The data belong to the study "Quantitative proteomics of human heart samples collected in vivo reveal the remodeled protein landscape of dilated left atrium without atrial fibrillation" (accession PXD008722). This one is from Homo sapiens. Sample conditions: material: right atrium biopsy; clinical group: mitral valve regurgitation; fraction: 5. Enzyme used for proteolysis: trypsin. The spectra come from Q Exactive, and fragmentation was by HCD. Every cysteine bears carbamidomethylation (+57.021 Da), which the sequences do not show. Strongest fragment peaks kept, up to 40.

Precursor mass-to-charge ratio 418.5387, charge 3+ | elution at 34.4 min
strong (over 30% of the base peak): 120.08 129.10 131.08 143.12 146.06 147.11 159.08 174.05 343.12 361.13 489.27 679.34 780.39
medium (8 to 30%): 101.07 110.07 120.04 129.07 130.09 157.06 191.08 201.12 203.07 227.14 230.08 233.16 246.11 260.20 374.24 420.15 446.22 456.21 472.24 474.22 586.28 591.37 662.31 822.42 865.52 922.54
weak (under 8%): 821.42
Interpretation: SASDLTW[Trp->Kynurenin]DNLK
Certainty: 0.90
Mods: oxidation to kynurenine on W7 | Monoisotopic mass: 1252.5935 Da | Precursor mass error: +0.6 ppm | Backbone bonds with an ion: 9 of 10 | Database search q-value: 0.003 | Observed mass: 1252.594 Da
Assigned peaks:
y1-H2O: 129.10
y1-NH3: 130.09
a2: 131.08
y1: 147.11
b2: 159.08
int. SD: 203.07
int. DN: 230.08
b3: 246.11
y2: 260.20
b4-H2O: 343.12
b4: 361.13
y3: 374.24
int. W[Trp->Kynurenin]DN: 420.15
a5: 446.22
b5-H2O: 456.21
y4-NH3: 472.24
b5: 474.22
y4: 489.27
y5-NH3: 662.31
y5: 679.34
y6: 780.39